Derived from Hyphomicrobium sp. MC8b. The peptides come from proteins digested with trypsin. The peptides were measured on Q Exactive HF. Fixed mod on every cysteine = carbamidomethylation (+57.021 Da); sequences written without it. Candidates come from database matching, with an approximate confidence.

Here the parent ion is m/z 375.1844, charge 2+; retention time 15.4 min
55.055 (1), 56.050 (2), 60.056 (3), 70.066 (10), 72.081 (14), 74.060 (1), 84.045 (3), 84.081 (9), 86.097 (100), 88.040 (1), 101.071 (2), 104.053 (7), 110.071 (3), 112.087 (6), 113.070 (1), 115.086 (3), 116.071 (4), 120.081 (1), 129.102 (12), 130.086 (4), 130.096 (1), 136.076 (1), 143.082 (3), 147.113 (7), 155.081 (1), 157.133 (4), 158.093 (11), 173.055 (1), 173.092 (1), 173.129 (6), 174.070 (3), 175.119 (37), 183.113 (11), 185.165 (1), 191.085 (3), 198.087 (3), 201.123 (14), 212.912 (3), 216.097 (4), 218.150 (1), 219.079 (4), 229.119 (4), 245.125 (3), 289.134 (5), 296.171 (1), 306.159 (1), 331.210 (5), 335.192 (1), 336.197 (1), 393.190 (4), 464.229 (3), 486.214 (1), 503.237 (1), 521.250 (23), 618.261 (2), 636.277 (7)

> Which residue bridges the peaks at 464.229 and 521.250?
Observed 57.021, residue mass 57.021, matched to glycine (G).

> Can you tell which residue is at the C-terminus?
Arginine, R.

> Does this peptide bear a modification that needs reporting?
No, none.

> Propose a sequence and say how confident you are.
LDGASMR - 99%

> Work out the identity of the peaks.
86.097,L/I immonium
88.040,D immonium
104.053,M immonium
112.087,R-NH3 immonium
158.093,y1-NH3+
173.055,int(DG)
175.119,y1+
191.085,int(SM-CO)
198.087,int(GAS-H2O)
201.123,a2+
216.097,int(GAS)
219.079,int(SM)
229.119,b2+
289.134,y2-NH3+
306.159,y2+
393.190,y3+
464.229,y4+
503.237,y5-H2O+
521.250,y5+
618.261,y6-H2O+
636.277,y6+

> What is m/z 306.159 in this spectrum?
At m/z 306.159 the ion is y2+, which denotes the last 2 residues (MR), charge 1+.